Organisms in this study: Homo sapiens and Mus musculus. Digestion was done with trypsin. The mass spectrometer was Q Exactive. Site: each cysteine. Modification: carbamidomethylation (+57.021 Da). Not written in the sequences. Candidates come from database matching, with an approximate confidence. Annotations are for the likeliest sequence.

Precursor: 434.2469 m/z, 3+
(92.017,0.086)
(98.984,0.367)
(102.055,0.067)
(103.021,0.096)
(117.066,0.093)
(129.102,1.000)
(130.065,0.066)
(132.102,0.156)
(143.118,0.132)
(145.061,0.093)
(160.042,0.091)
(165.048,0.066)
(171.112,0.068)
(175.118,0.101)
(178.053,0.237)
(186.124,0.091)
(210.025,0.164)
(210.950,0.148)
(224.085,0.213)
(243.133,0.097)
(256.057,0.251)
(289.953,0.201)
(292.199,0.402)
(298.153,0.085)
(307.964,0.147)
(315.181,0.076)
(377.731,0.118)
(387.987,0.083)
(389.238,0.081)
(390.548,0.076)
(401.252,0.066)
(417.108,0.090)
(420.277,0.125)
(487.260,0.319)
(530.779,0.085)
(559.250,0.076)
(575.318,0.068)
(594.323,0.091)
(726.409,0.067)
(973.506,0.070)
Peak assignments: 132.102: y1 +L, 389.238: y3 +KE, 575.318: y4 +W, 145.061: b2 +SG, 401.252: b4 +KK, 726.409: b7 +PID, 243.133: y2-H2O, 117.066: a2, 102.055: E immonium
Best candidate: SGKKPIDWKEL, fairly confident, 90%
Modifications: none | Precursor mass error: +0.1 ppm | Backbone bonds with an ion: 5 of 10 | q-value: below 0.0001 | Protein match: Uracil-DNA glycosylase (UNG, P13051) | Protein positions: 303-313 | Precursor neutral mass: 1299.719 Da | Order not fixed by the main ion series: S1-G2, P5-D7, K9-E10